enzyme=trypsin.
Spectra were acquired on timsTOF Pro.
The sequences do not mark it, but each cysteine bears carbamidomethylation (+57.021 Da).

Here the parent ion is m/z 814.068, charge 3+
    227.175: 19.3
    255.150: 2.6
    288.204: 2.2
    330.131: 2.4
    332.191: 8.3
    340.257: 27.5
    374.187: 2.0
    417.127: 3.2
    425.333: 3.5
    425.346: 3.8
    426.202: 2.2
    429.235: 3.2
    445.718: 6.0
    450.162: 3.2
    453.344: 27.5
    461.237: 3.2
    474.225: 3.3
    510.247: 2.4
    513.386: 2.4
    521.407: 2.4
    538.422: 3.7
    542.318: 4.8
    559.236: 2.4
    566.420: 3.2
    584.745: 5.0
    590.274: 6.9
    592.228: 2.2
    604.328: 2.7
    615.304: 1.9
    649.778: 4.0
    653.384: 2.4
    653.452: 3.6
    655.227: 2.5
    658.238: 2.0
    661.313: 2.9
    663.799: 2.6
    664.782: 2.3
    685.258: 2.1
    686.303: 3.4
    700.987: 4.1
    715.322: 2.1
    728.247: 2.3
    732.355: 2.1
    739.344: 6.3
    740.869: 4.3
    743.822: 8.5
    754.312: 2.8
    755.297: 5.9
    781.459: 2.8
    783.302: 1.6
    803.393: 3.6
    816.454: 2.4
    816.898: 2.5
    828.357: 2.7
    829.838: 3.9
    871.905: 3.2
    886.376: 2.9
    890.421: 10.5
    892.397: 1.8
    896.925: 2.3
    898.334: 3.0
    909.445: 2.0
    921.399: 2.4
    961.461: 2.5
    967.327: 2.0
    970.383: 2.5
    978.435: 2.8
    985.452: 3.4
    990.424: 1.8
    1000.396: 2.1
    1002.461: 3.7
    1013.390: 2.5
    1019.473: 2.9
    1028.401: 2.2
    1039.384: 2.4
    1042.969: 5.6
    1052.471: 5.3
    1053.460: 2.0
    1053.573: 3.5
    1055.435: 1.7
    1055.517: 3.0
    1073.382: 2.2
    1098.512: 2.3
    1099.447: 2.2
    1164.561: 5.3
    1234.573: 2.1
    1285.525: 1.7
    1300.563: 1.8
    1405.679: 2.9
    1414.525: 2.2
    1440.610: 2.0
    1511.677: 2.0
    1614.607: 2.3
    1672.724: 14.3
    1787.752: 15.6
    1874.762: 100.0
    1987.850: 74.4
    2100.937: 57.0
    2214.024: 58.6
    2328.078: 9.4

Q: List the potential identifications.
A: LLILISDGEDHSEGASAAAEEANK, 99%

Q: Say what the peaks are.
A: 332.191 y3, 461.237 y4, 590.274 y5, 661.313 y6, 732.355 y7, 803.393 y8, 890.421 y9, 445.718 y9++, 961.461 y10, 1234.573 y13, 686.303 y14++, 743.822 y15++, 1672.724 y17, 1787.752 y18, 1874.762 y19, 1987.850 y20, 2100.937 y21, 700.987 y21+++, 2214.024 y22, 227.175 b2, 340.257 b3, 453.344 b4, 566.420 b5, 653.452 b6, 715.322 y7-NH3, 828.357 y17-NH3++, 1098.512 y22-H2O++, 425.346 a4, 330.131 AEE internal, 417.127 DGED internal, 429.235 LISD internal